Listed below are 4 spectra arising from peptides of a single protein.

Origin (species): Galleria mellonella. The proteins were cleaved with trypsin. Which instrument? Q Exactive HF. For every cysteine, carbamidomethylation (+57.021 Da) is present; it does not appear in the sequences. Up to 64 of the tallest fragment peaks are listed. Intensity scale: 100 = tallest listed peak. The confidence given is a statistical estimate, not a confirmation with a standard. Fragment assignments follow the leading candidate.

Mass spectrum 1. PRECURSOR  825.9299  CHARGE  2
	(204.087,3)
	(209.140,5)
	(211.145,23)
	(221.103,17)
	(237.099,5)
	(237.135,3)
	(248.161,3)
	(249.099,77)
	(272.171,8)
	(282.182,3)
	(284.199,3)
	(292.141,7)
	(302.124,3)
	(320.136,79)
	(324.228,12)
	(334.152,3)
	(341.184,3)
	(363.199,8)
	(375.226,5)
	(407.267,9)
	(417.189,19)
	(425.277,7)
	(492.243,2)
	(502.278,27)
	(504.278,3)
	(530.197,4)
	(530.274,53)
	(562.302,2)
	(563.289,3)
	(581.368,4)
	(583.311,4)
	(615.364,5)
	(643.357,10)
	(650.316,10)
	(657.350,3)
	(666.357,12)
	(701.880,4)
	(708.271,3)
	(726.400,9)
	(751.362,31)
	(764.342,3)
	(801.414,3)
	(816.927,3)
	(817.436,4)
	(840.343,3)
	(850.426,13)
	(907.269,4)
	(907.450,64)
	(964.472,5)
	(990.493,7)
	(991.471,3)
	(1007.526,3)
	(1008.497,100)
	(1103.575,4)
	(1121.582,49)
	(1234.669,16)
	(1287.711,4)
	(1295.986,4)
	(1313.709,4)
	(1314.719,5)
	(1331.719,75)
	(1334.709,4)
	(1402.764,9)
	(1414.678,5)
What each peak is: 363.199 y3, 492.243 y4, 650.316 y6, 751.362 y7, 850.426 y8, 907.450 y9, 1008.497 y10, 1121.582 y11, 1234.669 y12, 1331.719 y13, 666.357 y13^2, 1402.764 y14, 701.880 y14^2, 249.099 b2, 320.136 b3, 417.189 b4, 530.274 b5, 643.357 b6, 990.493 y10-H2O, 991.471 y10-NH3, 1103.575 y11-H2O, 1313.709 y13-H2O, 302.124 b3-H2O, 726.400 b7-H2O, 221.103 a2, 292.141 a3, 502.278 a5, 615.364 a6, 816.927 parent-H2O^2, 211.145 internal PL, 282.182 internal APL, 324.228 internal PLL, 425.277 internal PLLT, 581.368 internal PLLTGV, 817.436 parent-H2O^2 iso1, 1314.719 y13-H2O iso1
Possible peptides:
1. [Gln->pyro-Glu]-QHAPLLTGVTSAETSR (0.99)

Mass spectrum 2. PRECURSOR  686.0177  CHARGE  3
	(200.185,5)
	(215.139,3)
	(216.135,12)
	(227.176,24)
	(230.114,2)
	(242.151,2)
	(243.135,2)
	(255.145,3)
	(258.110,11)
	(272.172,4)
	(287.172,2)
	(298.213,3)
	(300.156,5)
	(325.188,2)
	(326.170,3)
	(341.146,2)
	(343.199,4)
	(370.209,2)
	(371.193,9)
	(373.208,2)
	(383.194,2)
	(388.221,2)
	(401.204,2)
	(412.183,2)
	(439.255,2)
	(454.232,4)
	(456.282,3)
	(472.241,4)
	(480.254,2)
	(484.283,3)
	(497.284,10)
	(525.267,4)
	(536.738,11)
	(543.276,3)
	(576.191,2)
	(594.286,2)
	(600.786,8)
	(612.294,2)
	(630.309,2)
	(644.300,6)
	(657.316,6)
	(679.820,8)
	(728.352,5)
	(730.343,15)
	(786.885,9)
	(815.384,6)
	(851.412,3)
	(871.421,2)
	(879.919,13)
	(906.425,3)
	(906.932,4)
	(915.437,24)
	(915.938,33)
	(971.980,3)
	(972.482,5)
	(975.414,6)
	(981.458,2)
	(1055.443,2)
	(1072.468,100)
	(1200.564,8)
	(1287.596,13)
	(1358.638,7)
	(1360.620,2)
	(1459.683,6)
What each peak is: 272.172 y2, 497.284 y4, 657.316 y5, 728.352 y6, 815.384 y7, 975.414 y8, 1072.468 y9, 536.738 y9^2, 1200.564 y10, 600.786 y10^2, 1287.596 y11, 644.300 y11^2, 1358.638 y12, 679.820 y12^2, 1459.683 y13, 730.343 y13^2, 786.885 y14^2, 851.412 y15^2, 879.919 y16^2, 915.437 y17^2, 971.980 y18^2, 227.176 b2, 298.213 b3, 255.145 y2-NH3, 480.254 y4-NH3, 1055.443 y9-NH3, 906.425 y17-H2O^2, 906.932 y17-NH3^2, 215.139 internal LT, 216.135 internal SK, 242.151 internal LAG, 243.135 internal EL, 258.110 internal AGE, 287.172 internal ASK, 300.156 internal GEL, 371.193 internal LAGE, 373.208 internal LTAS, 388.221 internal TASK, 401.204 internal GELT, 576.191 internal PCSAC, 915.938 y17^2 iso1, 972.482 y18^2 iso1
Possible peptides:
1. ILAGELTASKPCSACPQPR (0.99)

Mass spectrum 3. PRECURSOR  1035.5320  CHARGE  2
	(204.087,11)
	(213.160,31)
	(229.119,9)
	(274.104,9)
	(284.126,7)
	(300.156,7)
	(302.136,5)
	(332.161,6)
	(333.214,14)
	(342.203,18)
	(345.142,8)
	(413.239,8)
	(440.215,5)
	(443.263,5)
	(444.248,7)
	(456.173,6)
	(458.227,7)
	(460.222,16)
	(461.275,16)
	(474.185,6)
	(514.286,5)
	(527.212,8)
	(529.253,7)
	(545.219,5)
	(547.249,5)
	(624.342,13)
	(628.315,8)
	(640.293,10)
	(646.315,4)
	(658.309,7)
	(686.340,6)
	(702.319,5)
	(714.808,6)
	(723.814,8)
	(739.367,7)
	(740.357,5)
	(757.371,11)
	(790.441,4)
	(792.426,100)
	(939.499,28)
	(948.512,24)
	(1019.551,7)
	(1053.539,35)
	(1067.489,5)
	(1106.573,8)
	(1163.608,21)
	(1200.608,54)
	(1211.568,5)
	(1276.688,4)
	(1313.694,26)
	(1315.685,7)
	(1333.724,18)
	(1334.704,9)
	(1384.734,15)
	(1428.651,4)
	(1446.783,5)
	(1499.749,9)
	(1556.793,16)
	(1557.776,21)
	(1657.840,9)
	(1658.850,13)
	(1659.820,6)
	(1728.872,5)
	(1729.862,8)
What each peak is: 333.214 y3, 461.275 y4, 624.342 y5, 792.426 y7, 939.499 y8, 1053.539 y9, 1200.608 y10, 1313.694 y11, 1384.734 y12, 1499.749 y13, 1556.793 y14, 1657.840 y15, 1728.872 y16, 213.160 b2, 342.203 b3, 413.239 b4, 514.286 b5, 686.340 b7, 757.371 b8, 443.263 y4-H2O, 444.248 y4-NH3, 739.367 b8-H2O, 229.119 internal VE, 274.104 internal TGD, 284.126 internal EAT-H2O, 300.156 internal VEA, 302.136 internal EAT, 332.161 internal PAY, 345.142 internal ATGD, 460.222 internal PAYQ, 547.249 internal PAYQS, 1658.850 y15 iso1, 1729.862 y16 iso1
Possible peptides:
1. IVEATGDALFNFPAYQSVK (0.99)

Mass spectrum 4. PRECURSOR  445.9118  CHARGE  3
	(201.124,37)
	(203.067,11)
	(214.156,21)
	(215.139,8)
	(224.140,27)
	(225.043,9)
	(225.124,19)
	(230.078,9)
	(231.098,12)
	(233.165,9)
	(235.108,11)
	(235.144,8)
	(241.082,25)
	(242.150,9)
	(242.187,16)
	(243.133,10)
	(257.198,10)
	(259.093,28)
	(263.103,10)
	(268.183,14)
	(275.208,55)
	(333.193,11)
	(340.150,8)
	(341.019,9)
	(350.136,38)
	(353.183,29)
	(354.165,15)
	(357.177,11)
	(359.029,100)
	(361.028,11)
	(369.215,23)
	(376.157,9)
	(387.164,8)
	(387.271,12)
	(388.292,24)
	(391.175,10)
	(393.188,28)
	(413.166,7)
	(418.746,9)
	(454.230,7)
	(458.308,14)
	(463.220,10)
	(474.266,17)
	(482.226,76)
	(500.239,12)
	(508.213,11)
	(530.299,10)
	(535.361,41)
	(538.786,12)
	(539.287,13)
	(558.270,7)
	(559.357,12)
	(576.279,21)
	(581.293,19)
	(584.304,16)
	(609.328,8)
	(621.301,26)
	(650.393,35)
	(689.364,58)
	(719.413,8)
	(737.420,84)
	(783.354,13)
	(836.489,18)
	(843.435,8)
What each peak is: 275.208 y2, 388.292 y3, 535.361 y4, 268.183 y4^2, 650.393 y5, 737.420 y6, 369.215 y6^2, 836.489 y7, 418.746 y7^2, 242.150 b2, 500.239 b4, 257.198 y2-H2O, 719.413 y6-H2O, 474.266 y8-H2O^2, 538.786 y9-H2O^2, 224.140 b2-H2O, 225.124 b2-NH3, 353.183 b3-H2O, 354.165 b3-NH3, 482.226 b4-H2O, 581.293 b5-H2O, 783.354 b7-H2O, 214.156 a2, 203.067 internal SD, 215.139 internal LE-CO, 231.098 internal EE-CO, 235.108 internal DF-CO, 241.082 internal EE-H2O, 242.187 internal IK, 243.133 internal LE, 259.093 internal EE, 263.103 internal DF, 350.136 internal SDF, 463.220 internal SDFI, 539.287 y9-H2O^2 iso1
Possible peptides:
1. QLEEVSDFIKK (0.99)

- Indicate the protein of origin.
  Carboxylesterase 5A isoform X1 (LOC113518862, A0A6J1WV80).

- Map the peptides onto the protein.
  ILAGELTASKPCSACPQPR (85-103), QHAPLLTGVTSAETSR (344-359), QLEEVSDFIKK (372-382), IVEATGDALFNFPAYQSVK (442-460).

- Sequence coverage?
  10% coverage, from 65 of 679 residues.